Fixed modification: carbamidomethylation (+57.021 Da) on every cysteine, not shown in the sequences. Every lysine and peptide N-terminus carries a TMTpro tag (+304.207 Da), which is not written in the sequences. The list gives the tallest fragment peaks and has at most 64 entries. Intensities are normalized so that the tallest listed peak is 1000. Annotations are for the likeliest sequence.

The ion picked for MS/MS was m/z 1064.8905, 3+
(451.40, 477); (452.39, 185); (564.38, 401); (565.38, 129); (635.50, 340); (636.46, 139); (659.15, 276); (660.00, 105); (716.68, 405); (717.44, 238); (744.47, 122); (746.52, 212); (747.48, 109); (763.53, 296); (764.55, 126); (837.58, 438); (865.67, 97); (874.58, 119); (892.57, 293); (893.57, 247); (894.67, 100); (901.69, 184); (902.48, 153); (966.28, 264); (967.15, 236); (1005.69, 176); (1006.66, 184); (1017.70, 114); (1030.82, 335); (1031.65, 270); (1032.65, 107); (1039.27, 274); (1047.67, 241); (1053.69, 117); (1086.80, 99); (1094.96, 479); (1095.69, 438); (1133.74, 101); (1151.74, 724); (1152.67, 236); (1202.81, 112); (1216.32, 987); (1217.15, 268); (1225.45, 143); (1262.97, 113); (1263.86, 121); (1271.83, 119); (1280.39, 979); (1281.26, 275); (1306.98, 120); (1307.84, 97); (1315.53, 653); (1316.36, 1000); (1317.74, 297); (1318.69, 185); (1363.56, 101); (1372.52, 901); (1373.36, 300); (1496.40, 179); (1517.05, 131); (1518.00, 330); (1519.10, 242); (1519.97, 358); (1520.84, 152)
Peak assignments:
- 1315.53: b21(2+)
- 1094.96: b17(2+)
- 451.40: y1
- 1095.69: y16-18(2+)
- 716.68: b11(2+)
- 564.38: y2
- 635.50: y3
- 1030.82: b16(2+)
- 763.53: y4
- 892.57: y5
- 659.15: b10(2+)
- 966.28: b15(2+)
- 746.52: y4-17
- 452.39: y1 isotope
- 901.69: b14(2+)
- 1005.69: y6
- 1520.84: y10
- 1225.45: y19(2+)
- 636.46: y3 isotope
- 565.38: y2 isotope
- 764.55: y4 isotope
- 744.47: b4
- 874.58: y5-18
- 747.48: y4-17 isotope
- 1133.74: y7
Sequence: RVPSPGSSEDDLQEEEQLEQAIK - high
Mods: only the fixed ones; Chemical formula: C123[13C]14H224N32[15N]4O50; Calculated mass: 3191.6443 Da; Precursor error: +1.7 ppm; Matched intensity: 37%; Cleavages seen: 13 of 22; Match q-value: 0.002; From protein: Secretogranin-2 (Scg2, P10362); Species: Rattus norvegicus; Observed mass: 3191.650 Da; Residues the ladder does not order: R1-S4, P5-D10, L12-Q13

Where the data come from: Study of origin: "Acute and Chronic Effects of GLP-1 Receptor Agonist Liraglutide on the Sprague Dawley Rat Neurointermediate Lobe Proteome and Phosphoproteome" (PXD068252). The sample is from Rattus norvegicus. Study of how the GLP-1 receptor agonist liraglutide changes the proteome and phosphoproteome of the rat neurointermediate lobe of the pituitary. Male and female rats received liraglutide or saline vehicle, either once (4 h) or daily for 14 days. Samples were TMT-labelled, pooled and fractionated. The sample: material: neurointermediate lobe of pituitary; strain: Sprague Dawley; fraction: 10. enzyme=trypsin. Instrument and fragmentation method: Orbitrap Fusion Lumos, CID. Fragment m/z values are accurate only to about 0.5.